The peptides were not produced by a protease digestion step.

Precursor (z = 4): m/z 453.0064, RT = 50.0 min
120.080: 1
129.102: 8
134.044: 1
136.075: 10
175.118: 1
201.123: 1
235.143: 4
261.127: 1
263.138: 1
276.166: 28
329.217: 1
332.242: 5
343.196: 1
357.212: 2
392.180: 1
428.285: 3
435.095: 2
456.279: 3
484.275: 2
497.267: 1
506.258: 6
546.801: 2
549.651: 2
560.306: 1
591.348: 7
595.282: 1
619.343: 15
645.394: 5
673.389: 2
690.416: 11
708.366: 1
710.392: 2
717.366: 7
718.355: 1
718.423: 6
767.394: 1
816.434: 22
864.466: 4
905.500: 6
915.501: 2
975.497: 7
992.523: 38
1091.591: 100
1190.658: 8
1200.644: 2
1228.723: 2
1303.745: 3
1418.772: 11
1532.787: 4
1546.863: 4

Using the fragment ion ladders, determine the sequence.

Precursor record: m/z 453.0064 | charge 4+ | neutral mass 1807.996 Da.

y series, C-terminal residue first, counted from water plus a proton (19.018):
y1 175.118: +156.100 = R
y2 276.166: +101.048 = T
y 595.282: +319.116 = a gap (residues unknown)
y 708.366: +113.084 = L/I
y 864.466: +156.100 = R
y 992.523: +128.057 = Q
y 1091.591: +99.068 = V
y 1190.658: +99.067 = V
y 1303.745: +113.087 = L/I
y 1418.772: +115.027 = D
y 1546.863: +128.091 = K
Last y -> MH+ (whole peptide): 262.14 = a gap, perhaps V + Y

b ladder as read from the N-terminus, with a proton (1.007) as the base:
b2 263.138: +262.131 = a gap, perhaps V + Y
b4 506.258: +243.120 = a gap, perhaps D + K, or G + W, or R + S
b5 619.343: +113.085 = L/I

These steps get as far as [gap 262.131]KDLVVQRL[gap 319.116]TR, leaving the gaps open. Leu and Ile weigh the same, so both are written L.

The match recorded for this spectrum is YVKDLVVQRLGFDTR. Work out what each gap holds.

262.131: YV, 262.132 by calculation
319.116: GFD, 319.117 by calculation
Total: 1807.994 Da calculated, 1807.996 Da from the precursor.

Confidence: very high
Labelled peaks: 120.080 Imm-F | 136.075 Imm-Y | 175.118 y1 | 235.143 a2 | 263.138 b2 | 276.166 y2 | 343.196 internal VKD | 357.212 internal KDL | 456.279 internal VKDL | 506.258 b4 | 591.348 a5 | 595.282 y5 | 619.343 b5 | 708.366 y6 | 864.466 y7 | 975.497 y8-NH3 | 992.523 y8 | 1091.591 y9 | 1190.658 y10 | 1303.745 y11 | 1418.772 y12 | 1546.863 y13